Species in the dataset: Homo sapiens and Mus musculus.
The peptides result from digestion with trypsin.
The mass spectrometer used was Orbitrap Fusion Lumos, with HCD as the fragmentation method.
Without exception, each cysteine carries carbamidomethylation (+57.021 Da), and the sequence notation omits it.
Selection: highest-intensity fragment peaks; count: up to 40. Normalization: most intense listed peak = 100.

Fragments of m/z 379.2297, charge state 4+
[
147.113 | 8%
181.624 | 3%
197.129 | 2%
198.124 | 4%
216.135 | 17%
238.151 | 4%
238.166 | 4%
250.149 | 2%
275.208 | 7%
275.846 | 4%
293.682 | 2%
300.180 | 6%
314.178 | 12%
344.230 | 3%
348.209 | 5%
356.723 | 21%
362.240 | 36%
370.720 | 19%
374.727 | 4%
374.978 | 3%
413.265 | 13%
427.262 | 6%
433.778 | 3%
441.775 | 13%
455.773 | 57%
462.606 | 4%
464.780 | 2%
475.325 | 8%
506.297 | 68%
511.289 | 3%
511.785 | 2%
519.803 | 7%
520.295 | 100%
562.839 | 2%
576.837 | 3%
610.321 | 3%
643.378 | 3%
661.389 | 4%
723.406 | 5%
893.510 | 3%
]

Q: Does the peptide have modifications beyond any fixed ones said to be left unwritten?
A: No, none.

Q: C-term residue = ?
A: K, lysine.

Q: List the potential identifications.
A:
1) WRRQIIGEISKK (99%)

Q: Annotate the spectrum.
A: 147.11 [y1], 181.62 [y3²⁺], 198.12 [int. SK-H2O], 216.14 [int. SK], 238.17 [y4²⁺], 250.15 [b3²⁺], 275.21 [y2], 293.68 [y5-H2O²⁺], 314.18 [b4²⁺], 344.23 [y3-H2O], 362.24 [y3], 370.72 [b5²⁺], 374.73 [p-H2O⁴⁺], 374.98 [p-NH3⁴⁺], 427.26 [b6²⁺], 455.77 [b7²⁺], 475.33 [y4], 511.29 [b8-H2O²⁺], 511.79 [b8-NH3²⁺], 520.30 [b8²⁺], 576.84 [b9²⁺], 610.32 [b4-NH3], 643.38 [y6-H2O], 661.39 [y6], 723.41 [b5-NH3], 893.51 [b7-NH3]

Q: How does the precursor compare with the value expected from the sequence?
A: We calculate m/z 379.2295, so the error is +0.5 ppm.

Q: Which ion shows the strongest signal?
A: At m/z 520.295: b8²⁺, corresponding to the first 8 residues (WRRQIIGE), charge 2+.

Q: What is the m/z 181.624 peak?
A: The signal at m/z 181.624 corresponds to y3²⁺, namely the last 3 residues (SKK), charge 2+.